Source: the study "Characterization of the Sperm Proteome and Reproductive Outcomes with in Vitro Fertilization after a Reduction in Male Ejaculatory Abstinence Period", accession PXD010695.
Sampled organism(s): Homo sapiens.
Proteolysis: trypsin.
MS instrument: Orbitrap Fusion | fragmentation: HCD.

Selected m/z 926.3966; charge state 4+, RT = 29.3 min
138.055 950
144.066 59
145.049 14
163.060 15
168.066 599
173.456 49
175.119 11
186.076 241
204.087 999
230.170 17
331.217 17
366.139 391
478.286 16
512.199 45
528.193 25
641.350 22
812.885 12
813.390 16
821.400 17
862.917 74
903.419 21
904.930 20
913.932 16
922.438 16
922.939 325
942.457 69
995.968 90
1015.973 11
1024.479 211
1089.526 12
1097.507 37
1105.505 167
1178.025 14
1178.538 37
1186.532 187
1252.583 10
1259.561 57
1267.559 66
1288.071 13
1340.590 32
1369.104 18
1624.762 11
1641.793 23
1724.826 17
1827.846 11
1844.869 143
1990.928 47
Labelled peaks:
175.119,y1 +R
331.217,b1 +(tmt)-T
478.286,b2 +F
641.350,b3 +Y
942.457,b5 +WD
1089.526,b6 +F
1252.583,b7 +Y
138.055,HexNAc fragment
144.066,HexNAc fragment
168.066,HexNAc-2H2O
186.076,HexNAc-H2O
204.087,HexNAc
366.139,HexHexNAc
512.199,HexHexNAcFuc
528.193,Hex2HexNAc
821.400,Y0++
922.939,Y1++
995.968,Y1+Fuc++
1024.479,Y2++
1097.507,Y2+Fuc++
1105.505,Y3++
1186.532,Y4++
1267.559,Y5++
1641.793,Y0
1844.869,Y1
1990.928,Y1+Fuc
230.170,tag ion
Peptide candidates:
1) (tmt)-TFYWDFYTNR plus an N-glycan near 2061 Da; its composition is open, 0.90